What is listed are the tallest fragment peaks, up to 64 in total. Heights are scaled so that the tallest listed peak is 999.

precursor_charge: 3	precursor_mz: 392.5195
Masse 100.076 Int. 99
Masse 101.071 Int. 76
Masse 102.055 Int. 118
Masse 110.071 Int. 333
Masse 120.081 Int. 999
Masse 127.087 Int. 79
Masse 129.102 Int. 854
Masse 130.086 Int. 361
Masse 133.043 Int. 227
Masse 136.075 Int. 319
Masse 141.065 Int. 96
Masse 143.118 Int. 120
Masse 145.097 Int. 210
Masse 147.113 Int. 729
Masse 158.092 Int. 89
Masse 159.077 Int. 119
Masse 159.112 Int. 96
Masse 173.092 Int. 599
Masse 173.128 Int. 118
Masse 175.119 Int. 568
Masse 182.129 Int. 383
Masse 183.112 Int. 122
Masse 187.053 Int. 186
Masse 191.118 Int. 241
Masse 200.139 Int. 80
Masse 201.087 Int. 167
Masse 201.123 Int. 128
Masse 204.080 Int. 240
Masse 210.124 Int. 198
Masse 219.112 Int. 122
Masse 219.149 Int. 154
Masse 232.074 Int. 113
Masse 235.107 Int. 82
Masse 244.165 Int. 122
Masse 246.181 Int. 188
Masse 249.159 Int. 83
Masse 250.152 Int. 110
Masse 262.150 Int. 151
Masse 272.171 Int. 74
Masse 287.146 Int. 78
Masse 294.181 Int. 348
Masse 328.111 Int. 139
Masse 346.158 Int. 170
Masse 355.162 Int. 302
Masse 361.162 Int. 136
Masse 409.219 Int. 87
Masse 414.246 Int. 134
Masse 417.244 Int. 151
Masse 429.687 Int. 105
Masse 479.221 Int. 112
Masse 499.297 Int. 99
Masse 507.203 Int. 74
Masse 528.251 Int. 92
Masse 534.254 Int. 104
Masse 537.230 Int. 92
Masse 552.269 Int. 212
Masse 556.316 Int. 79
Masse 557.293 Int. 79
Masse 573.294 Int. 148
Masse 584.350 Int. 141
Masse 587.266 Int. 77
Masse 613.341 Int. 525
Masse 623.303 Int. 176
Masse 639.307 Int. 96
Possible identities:
1. AFVDSQHESR [confident, 99%]
Formula: C49H74N16O18
Monoisotopic mass: 1174.5367 Da
Error: -0.0 ppm
Intensity explained: 23%
Measured neutral mass: 1174.537 Da
Peaks accounted for: {"101.071": "Q immonium", "102.055": "E immonium", "110.071": "H immonium", "120.081": "F immonium", "158.092": "y1-NH3", "175.119": "y1", "191.118": "a2", "219.112": "b2", "262.150": "y2", "429.687": "y7(2+)", "479.221": "y8(2+)", "528.251": "y4"}

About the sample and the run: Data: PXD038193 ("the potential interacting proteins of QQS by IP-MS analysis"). Species of origin: Arabidopsis thaliana. Conditions of this sample: material: anthers; time: flower stage 12-15; genotype: QQS overexpression (35S:QQS-Flag); extract: anti-FLAG immunoprecipitation. The enzyme used for digestion was trypsin. Run on LTQ, fragmented with HCD.